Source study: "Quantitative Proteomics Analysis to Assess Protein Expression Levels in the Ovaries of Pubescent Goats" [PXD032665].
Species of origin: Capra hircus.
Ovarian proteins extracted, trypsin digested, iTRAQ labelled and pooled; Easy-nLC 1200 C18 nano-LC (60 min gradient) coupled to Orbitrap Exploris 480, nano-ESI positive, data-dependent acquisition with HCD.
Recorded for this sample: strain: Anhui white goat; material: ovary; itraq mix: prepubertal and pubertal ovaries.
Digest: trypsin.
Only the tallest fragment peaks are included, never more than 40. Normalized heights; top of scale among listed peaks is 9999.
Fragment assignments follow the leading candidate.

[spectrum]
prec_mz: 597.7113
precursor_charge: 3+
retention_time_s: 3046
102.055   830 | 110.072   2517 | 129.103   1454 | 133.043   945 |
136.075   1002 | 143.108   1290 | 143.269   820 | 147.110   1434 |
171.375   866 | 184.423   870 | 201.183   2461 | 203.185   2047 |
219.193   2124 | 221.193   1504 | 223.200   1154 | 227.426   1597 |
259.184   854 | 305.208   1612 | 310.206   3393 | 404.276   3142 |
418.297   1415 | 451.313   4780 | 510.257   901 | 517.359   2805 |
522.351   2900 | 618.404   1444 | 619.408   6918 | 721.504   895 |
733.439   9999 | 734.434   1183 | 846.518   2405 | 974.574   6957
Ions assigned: 451.313 -> y1+; 522.351 -> y2+; 619.408 -> y3+; 310.206 -> y3++; 404.276 -> b1+; 517.359 -> b2+; 618.404 -> b3+; 733.439 -> b4+; 846.518 -> b5+; 974.574 -> b7+; 305.208 -> whole tag
Candidates, best first:
1. (itraq8)-VITDIAGVVPAK(itraq8) (prob. 0.99)
Precursor mass error: -0.3 ppm | Matched intensity: 62% | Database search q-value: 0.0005 | Precursor neutral mass: 1790.112 Da | Order not shown by the fragments: A6-G7